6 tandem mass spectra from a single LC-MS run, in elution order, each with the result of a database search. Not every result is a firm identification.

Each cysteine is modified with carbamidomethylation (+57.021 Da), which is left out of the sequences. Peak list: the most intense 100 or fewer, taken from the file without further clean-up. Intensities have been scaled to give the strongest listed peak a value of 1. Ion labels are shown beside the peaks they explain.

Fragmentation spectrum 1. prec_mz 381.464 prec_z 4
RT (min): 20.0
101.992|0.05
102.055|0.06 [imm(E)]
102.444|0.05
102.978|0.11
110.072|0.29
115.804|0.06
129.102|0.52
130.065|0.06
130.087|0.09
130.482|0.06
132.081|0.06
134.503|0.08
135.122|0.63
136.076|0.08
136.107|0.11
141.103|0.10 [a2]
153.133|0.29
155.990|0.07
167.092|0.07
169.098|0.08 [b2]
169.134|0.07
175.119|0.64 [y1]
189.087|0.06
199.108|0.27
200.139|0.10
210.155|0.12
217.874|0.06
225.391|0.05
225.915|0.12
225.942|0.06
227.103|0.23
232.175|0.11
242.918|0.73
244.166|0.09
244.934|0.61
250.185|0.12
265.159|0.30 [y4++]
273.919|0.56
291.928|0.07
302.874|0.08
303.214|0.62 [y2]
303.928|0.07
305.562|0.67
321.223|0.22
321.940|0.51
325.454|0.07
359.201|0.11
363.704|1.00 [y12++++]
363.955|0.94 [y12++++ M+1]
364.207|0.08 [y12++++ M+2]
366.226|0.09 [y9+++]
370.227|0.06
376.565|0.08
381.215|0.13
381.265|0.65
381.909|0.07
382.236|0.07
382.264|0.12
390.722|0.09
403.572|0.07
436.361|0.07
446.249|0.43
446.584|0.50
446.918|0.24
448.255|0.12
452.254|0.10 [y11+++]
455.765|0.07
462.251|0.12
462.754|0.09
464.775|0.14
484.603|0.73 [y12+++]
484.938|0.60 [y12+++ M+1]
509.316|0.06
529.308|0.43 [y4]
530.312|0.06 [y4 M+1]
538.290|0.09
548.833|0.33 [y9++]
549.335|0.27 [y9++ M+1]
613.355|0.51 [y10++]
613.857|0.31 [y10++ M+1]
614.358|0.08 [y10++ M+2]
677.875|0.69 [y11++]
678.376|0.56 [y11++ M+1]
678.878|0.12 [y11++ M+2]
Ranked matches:
1. APEESKRPVPEKR	99%
Formula: C65H111N21O21 | Calculated monoisotopic mass: 1521.8263 Da | Order not fixed by the main ion series: S5-V9, P10-E11

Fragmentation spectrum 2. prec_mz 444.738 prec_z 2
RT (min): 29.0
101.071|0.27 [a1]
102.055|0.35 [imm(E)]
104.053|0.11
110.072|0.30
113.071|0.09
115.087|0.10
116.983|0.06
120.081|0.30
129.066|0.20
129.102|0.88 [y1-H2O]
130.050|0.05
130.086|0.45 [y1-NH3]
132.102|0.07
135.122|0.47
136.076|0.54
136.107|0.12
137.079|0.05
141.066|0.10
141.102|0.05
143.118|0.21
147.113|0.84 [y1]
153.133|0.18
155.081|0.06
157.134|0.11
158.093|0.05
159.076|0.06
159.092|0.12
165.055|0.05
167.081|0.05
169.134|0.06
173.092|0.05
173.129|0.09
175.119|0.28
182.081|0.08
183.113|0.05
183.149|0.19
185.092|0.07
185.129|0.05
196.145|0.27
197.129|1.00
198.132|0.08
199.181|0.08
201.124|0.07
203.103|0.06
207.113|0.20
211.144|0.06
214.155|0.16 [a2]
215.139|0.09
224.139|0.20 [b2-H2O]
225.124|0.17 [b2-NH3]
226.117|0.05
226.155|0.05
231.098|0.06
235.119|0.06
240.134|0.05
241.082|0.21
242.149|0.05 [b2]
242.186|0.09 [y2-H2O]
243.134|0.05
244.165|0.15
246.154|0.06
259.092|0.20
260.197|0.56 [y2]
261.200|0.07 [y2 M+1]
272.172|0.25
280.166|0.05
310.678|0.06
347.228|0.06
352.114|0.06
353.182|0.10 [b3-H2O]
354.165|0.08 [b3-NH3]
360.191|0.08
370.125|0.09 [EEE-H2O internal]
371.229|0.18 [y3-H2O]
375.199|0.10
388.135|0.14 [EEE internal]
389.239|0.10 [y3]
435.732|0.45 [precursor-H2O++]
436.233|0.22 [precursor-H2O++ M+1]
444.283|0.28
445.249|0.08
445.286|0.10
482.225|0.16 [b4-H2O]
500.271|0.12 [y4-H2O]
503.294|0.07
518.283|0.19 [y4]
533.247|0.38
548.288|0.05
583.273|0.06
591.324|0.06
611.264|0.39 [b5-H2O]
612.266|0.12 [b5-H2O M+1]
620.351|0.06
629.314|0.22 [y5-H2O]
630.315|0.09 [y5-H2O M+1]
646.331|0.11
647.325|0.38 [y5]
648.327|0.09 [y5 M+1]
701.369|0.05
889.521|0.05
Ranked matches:
1. QLEEEIK	99%
Formula: C38H65N9O15 | Calculated monoisotopic mass: 887.4600 Da | Order not fixed by the main ion series: Q1-L2

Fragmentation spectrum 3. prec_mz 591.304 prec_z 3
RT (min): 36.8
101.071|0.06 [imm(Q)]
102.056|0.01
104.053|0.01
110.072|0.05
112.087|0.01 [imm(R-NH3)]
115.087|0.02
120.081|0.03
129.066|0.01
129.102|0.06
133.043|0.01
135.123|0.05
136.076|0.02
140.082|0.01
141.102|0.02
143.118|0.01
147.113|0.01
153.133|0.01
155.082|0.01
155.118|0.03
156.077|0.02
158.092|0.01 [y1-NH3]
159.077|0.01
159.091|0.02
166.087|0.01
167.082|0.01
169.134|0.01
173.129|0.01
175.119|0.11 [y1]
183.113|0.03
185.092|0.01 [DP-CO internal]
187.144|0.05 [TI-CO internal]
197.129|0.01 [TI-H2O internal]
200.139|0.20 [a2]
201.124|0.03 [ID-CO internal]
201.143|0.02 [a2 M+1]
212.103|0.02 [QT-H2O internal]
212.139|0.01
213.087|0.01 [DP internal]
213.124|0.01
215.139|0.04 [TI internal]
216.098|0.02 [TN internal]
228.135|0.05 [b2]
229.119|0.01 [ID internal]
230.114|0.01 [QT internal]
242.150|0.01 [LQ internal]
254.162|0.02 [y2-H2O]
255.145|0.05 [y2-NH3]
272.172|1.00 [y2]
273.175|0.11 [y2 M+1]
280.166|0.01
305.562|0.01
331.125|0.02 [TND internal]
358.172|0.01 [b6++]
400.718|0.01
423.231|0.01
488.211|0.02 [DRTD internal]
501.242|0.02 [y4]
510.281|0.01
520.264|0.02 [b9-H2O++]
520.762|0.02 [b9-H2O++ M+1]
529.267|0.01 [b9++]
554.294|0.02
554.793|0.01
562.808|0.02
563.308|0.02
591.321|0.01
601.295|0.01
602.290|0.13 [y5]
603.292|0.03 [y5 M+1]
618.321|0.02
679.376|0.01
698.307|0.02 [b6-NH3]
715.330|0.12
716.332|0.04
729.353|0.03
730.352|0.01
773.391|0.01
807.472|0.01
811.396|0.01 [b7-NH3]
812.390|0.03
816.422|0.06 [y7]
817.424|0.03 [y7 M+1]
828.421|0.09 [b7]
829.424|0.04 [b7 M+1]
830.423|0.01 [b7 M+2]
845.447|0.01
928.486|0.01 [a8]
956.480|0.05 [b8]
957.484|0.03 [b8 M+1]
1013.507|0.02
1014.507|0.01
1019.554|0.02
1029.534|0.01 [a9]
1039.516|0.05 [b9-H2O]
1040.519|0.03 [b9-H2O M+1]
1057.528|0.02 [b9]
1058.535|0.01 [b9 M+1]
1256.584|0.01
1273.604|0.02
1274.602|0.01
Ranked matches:
1. NIDRTDLQTITNDPR	99%
Formula: C72H122N24O28 | Calculated monoisotopic mass: 1770.8860 Da | Order not fixed by the main ion series: N1-I2, D3-D6, N12-D13

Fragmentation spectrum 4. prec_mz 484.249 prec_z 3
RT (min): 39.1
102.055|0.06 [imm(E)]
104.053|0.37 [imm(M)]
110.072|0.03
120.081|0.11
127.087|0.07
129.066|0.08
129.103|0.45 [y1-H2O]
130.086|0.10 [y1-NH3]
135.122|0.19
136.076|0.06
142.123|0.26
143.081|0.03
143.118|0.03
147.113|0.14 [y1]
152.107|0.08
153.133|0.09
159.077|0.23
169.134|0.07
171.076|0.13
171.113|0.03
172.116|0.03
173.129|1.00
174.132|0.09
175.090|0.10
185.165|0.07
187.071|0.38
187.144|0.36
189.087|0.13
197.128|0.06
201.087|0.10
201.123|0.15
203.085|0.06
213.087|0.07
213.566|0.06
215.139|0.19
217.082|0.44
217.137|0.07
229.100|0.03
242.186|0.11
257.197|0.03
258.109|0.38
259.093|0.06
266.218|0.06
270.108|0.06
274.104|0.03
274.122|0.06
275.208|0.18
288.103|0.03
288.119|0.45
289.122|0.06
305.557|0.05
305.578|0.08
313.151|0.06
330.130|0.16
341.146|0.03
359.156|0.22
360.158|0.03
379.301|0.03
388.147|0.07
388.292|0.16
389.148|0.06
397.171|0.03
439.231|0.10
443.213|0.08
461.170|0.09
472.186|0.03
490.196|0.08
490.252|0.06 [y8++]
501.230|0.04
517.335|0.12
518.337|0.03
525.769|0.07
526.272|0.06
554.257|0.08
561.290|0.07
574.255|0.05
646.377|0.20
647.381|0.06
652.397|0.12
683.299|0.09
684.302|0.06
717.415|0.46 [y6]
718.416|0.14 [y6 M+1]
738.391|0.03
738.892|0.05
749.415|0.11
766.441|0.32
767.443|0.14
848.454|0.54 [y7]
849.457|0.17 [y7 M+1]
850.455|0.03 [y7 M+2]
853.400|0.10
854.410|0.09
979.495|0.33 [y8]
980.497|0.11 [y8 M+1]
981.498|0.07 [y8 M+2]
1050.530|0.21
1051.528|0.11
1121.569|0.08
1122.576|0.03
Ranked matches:
1. KEVDMMKEALEK	45%
2. WLNM[Oxidation]KDEELKK at M+1	20%
3. other	35%

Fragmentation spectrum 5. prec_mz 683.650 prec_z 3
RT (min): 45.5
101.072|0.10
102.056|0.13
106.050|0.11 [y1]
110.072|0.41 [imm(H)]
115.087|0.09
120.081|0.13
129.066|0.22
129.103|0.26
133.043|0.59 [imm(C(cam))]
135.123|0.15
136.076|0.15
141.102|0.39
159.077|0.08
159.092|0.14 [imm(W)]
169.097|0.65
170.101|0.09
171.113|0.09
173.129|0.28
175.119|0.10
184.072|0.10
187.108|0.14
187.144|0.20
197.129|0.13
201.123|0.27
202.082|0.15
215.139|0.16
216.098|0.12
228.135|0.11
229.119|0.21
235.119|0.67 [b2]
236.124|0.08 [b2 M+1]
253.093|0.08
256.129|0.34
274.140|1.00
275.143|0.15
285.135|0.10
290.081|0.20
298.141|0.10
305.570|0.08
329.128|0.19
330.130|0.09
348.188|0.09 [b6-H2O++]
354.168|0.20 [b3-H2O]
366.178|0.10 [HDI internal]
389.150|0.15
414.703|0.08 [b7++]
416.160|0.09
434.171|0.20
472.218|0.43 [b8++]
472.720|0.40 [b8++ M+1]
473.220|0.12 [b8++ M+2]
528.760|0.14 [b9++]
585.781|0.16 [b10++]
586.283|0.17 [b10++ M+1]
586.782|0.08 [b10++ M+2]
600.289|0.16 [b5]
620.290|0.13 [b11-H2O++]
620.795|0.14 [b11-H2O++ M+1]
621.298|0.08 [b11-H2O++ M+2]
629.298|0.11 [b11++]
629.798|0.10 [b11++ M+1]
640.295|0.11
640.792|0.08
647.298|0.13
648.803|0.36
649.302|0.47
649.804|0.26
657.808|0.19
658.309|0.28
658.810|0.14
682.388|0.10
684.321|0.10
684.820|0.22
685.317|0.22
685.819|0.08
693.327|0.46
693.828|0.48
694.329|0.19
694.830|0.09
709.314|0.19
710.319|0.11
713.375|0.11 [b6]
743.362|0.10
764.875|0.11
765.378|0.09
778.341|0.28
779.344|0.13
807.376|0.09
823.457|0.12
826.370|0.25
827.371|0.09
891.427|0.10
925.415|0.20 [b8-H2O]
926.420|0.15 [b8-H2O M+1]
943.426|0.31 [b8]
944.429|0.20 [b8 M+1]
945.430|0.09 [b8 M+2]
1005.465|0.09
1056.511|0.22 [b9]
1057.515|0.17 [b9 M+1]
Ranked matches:
1. HPHDIIDDINSWCSGVPS	90%
Formula: C88H129N25O30S | Calculated monoisotopic mass: 2047.9058 Da | Order not fixed by the main ion series: H1-P2, H3-I5, W12-P17

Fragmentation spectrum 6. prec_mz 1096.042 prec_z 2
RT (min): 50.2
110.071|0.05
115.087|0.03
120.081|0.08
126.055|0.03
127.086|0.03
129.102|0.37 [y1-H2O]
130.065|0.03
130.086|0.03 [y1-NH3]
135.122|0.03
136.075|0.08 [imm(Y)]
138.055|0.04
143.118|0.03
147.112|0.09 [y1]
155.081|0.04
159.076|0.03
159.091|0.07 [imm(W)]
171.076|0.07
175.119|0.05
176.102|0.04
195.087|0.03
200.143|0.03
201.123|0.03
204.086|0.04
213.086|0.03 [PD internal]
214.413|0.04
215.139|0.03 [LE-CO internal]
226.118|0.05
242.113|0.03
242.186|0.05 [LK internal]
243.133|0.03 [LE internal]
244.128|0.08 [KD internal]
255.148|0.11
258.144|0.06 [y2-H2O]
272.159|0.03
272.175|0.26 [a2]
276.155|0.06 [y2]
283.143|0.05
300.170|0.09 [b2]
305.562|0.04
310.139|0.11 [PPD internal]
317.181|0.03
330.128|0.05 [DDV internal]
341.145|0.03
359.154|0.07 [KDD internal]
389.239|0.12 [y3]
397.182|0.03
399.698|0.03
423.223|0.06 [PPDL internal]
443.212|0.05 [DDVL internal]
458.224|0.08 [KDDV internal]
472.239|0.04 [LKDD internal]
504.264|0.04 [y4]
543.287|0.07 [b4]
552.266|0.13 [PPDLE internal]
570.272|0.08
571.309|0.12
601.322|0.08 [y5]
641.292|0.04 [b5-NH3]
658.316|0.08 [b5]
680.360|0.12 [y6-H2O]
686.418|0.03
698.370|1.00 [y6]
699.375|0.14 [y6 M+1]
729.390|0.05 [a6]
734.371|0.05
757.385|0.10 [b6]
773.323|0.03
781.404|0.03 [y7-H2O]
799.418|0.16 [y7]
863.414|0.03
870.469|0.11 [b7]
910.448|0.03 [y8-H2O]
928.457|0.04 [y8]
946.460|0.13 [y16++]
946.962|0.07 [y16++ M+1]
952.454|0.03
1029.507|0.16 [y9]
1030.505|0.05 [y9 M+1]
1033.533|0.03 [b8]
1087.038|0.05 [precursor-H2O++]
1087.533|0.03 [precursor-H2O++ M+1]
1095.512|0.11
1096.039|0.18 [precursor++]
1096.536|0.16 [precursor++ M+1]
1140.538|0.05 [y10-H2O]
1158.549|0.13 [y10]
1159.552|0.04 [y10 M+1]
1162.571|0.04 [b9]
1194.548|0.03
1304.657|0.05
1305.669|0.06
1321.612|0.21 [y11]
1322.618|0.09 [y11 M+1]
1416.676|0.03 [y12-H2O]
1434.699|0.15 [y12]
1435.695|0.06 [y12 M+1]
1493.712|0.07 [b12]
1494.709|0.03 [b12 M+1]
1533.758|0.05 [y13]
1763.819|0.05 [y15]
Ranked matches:
1. WLKDDVLYETETPPDLEK	99%
Formula: C100H151N21O34 | Calculated monoisotopic mass: 2190.0732 Da | Order not fixed by the main ion series: W1-L2

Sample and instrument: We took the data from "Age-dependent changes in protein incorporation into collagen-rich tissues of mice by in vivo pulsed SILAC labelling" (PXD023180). Biological source: Mus musculus. Male mice were fed a heavy-lysine SILAC diet for 3-week pulses at different ages (weaning to 7 weeks, with or without a 3-week light chase; 12–15 weeks; 42–45 weeks). The study measured new protein incorporation into cartilage, bone, skin and plasma to follow proteome turnover during skeletal growth and ageing. Conditions of this sample: treatment: pulsed SILAC heavy lysine diet. Digestion enzyme: trypsin. MS2 fragmentation method: HCD.